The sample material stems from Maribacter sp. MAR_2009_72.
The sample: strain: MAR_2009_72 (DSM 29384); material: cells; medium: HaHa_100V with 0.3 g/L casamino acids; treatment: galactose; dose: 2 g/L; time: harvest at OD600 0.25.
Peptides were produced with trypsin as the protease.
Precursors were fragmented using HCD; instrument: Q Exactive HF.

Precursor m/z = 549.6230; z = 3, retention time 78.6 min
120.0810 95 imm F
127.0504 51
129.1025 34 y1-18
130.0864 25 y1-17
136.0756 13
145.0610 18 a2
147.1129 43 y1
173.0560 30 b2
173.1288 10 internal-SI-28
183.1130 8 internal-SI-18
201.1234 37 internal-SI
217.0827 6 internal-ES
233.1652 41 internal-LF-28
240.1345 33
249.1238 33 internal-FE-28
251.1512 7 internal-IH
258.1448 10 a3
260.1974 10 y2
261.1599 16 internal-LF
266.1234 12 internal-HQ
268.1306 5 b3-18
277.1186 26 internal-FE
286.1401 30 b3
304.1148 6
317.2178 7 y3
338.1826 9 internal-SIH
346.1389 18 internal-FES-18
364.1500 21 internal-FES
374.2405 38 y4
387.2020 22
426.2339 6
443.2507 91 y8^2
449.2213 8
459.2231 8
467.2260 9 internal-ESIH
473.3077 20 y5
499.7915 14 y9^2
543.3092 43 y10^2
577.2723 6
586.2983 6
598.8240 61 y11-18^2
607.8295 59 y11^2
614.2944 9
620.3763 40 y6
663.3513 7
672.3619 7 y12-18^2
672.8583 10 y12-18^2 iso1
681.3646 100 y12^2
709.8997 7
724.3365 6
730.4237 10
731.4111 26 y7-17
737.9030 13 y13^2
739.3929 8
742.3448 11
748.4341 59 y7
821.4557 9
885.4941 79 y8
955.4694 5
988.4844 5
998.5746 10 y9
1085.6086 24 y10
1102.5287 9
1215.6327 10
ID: GDLFESIHQFVGGLK
How sure: very high
Close rivals: none in contention
Share of listed intensity explained: 83%
Cleavages seen: 13 of 14
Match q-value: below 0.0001